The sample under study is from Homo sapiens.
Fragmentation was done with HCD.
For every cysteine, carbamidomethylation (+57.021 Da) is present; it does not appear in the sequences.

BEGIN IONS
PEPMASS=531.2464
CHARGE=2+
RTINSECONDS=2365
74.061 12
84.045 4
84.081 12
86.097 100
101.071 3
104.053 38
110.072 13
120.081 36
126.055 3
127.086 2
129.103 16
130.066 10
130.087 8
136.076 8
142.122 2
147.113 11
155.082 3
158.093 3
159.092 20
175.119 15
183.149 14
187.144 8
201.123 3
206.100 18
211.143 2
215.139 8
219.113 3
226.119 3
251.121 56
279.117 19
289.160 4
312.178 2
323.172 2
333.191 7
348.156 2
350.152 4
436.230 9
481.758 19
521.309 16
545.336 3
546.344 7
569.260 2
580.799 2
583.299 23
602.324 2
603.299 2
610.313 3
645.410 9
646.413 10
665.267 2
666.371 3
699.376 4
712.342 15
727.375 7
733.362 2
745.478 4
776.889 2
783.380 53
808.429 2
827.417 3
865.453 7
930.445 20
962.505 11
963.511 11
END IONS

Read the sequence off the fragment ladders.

In neutral form, the 2+ precursor at m/z 531.2464 has a mass of 1060.478 Da.

Here is the y series, read from the C-terminus and starting from water plus a proton (19.018):
y1 175.119: +156.101 = R
y ion 289.160: +114.041 = a mass that would fit N, or G + G
y ion 436.230: +147.070 = F
y ion 583.299: +147.069 = F
y ion 712.342: +129.043 = E
y ion 783.380: +71.038 = A
y ion 930.445: +147.065 = F
The gap from the last y ion to the whole peptide (MH+) is 131.04, which corresponds to M

b series, reading in from the N-terminus, initial value a proton (1.007):
b2 279.117: +278.110 = a mass that would fit D + Y, or F + M
b3 350.152: +71.035 = A

So far the sequence reads MFAEFF[gap 114.041]R, with masses in place of the unread parts.

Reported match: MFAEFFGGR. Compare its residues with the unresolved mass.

- GG: calculated 114.043, observed 114.041
The whole peptide comes to 1060.480 Da, against 1060.478 measured.

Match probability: 0.99
Assignments: a2 (251.121), y7 (783.380), imm(M) (104.053), imm(F) (120.081), y5 (583.299), y8 (930.445), b2 (279.117), y1 (175.119), y6 (712.342), y4 (436.230), y3 (289.160), b3 (350.152), imm(E-H2O) (84.045), y1-NH3 (158.093), int FA (219.113), int FAE (348.156)